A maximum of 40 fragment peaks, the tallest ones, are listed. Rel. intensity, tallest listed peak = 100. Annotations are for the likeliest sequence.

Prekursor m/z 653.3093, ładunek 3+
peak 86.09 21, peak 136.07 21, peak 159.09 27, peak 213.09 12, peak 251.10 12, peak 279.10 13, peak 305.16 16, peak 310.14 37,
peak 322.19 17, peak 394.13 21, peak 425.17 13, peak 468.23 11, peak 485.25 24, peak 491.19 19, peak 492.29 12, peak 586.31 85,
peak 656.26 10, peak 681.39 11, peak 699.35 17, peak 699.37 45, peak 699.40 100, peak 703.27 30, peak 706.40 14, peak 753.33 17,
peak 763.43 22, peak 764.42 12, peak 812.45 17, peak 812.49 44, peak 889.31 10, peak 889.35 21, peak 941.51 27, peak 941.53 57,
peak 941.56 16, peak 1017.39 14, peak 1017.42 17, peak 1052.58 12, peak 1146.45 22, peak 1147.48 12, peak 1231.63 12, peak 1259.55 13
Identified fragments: {"y2 +FR": 322.19, "y3 +Y": 485.25, "y4 +T": 586.31, "y5 +L": 699.37, "y6 +I": 812.45, "y7 +E": 941.51, "b2 +YD": 279.10, "b3 +D": 394.13, "b4 +P": 491.19, "b6 +PD": 703.27, "b7 +W": 889.35, "b8 +Q": 1017.39, "b9 +E": 1146.45, "b10 +I": 1259.55, "y2-NH3": 305.16, "y3-NH3": 468.23, "y5-H2O": 681.39, "a2": 251.10, "int. DPP": 310.14, "int. DDPP": 425.17, "imm L/I": 86.09}
Top candidate: YDDPPDWQEILTYFR (secure, 99%)
Calculated monoisotopic mass: 1956.8894 Da
Precursor error: +8.5 ppm
Explained intensity: 52%
Bonds covered: 11 of 14
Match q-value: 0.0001
Source protein: ATP-binding cassette sub-family E member 1 (ABCE1, P61221)
Species: Homo sapiens
Neutral mass: 1956.906 Da

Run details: This sample is of Homo sapiens origin. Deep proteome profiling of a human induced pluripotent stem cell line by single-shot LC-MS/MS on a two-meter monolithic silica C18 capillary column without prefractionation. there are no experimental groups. Conditions of this sample: strain: 414C2 induced pluripotent stem cell line; material: cells. Digestion enzyme: trypsin. Measured on TripleTOF 5600.